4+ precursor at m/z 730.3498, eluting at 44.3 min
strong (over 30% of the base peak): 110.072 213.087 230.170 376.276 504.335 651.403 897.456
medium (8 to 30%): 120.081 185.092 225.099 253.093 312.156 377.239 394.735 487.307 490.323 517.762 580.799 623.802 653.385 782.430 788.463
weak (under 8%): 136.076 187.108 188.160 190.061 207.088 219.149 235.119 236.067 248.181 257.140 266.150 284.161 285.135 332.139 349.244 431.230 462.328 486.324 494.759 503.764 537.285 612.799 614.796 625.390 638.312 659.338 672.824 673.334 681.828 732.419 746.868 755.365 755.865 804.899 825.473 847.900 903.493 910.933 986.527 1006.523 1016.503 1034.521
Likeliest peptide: [TMT6plex]-FIYEN[Deamidated]HPDVFSDSSM[Oxidation]DHFQK[TMT6plex]
Conf.: 0.99
Elemental formula: C126[13C]8H190N28[15N]2O41S; Calculated mass: 2917.3635 Da; Precursor mass error: +2.3 ppm; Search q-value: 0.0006; Source protein: Myozenin-1 (Myoz1, Q9JK37); Organism: Mus musculus; Precursor neutral mass: 2917.370 Da
Fragment matches:
  110.072 H immonium
  120.081 F immonium
  136.076 Y immonium
  185.092 internal PD-CO
  213.087 internal PD
  225.099 internal N[Deamidated]H-CO
  230.170 tag ion
  235.119 internal HP
  253.093 internal N[Deamidated]H
  257.140 internal HF-CO
  285.135 internal HF
  312.156 internal PDV
  349.244 a1
  376.276 y1
  377.239 b1
  394.735 y4 2+
  462.328 a2
  486.324 y2-H2O
  487.307 y2-NH3
  490.323 b2
  504.335 y2
  517.762 b6 2+
  580.799 y8-CH4SO 2+
  612.799 y8 2+
  614.796 b8-H2O 2+
  623.802 b8 2+
  625.390 a3
  651.403 y3
  653.385 b3
  673.334 b9 2+
  746.868 b10 2+
  782.430 b4
  788.463 y4
  847.900 b12 2+
  897.456 b5
  903.493 y5
  986.527 y6-CH4SO
  1006.523 a6
  1016.503 b6-H2O
  1034.521 b6

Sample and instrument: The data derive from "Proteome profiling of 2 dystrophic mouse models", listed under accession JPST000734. Species: Mus musculus. Sample details: strain: C57BL/6 background; material: tibialis anterior muscle; health: mixed: healthy and Duchenne muscular dystrophy models; time: 80 weeks of age; multiplexed genotypes: wild type, mdx, mdx52 (3 mice each); fraction: IEF fraction 32. The protease used was trypsin. Setup: Q Exactive, HCD.